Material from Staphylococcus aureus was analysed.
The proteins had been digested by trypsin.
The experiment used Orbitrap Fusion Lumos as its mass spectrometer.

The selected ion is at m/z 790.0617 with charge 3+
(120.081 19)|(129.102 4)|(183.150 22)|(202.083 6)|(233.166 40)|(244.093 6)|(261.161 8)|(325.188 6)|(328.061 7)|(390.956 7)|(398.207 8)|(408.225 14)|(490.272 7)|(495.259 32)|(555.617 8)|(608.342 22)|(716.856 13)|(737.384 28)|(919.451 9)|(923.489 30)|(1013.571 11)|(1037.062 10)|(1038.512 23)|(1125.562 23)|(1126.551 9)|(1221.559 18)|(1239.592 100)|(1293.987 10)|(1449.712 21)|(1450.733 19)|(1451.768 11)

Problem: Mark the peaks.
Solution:
120.081  imm. F
129.102  y1-H2O
202.083  int(NS)
233.166  a2
244.093  int(DQ)
261.161  b2
325.188  int(PIN)
408.225  y4
490.272  b5
495.259  y5
608.342  y6
716.856  y14-NH3++
737.384  y7
919.451  b9
923.489  y9
1038.512  y10
1125.562  y11
1239.592  y12
1449.712  y14

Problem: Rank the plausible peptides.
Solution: {"FISAASVDQPINSDSVEISGGFK": 0.99}

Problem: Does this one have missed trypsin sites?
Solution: None were missed.

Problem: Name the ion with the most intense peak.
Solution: m/z 1239.592 corresponds to y12, i.e. the last 12 residues (NSDSVEISGGFK), charge 1+.